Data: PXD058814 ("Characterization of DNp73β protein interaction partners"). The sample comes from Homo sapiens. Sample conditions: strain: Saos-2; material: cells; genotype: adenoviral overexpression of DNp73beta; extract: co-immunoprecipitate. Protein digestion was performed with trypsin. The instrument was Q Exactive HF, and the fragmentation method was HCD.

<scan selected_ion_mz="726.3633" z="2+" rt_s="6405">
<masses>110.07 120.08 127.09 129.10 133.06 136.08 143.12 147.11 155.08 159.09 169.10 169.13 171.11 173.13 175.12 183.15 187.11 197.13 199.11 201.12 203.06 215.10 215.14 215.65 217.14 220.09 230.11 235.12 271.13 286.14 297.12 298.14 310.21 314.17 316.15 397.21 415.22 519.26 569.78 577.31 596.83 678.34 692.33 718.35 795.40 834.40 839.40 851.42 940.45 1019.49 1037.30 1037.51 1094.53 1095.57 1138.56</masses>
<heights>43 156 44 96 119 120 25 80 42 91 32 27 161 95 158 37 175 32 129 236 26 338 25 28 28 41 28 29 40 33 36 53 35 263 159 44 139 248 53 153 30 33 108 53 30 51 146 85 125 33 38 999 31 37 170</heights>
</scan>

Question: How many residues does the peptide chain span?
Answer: Its length is 13 residues.

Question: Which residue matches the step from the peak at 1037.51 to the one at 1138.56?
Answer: Taking the difference yields 101.05, in agreement with threonine (T), residue mass 101.05.

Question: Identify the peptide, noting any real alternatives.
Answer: VDVTPTFDTMGLR, 0.99

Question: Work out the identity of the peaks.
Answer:
m/z 1037.51: y9
m/z 215.10: b2
m/z 314.17: b3
m/z 519.26: y9 2+
m/z 201.12: internal VT
m/z 187.11: a2
m/z 1138.56: y10
m/z 171.11: internal GL
m/z 316.15: internal DVT
m/z 175.12: y1
m/z 120.08: imm. F
m/z 577.31: y5
m/z 839.40: y7
m/z 415.22: b4
m/z 199.11: internal TP
m/z 940.45: y8
m/z 692.33: y6
m/z 173.13: internal VT-CO
m/z 569.78: y10 2+
m/z 397.21: b4-H2O
m/z 1019.49: y9-H2O
m/z 143.12: internal GL-CO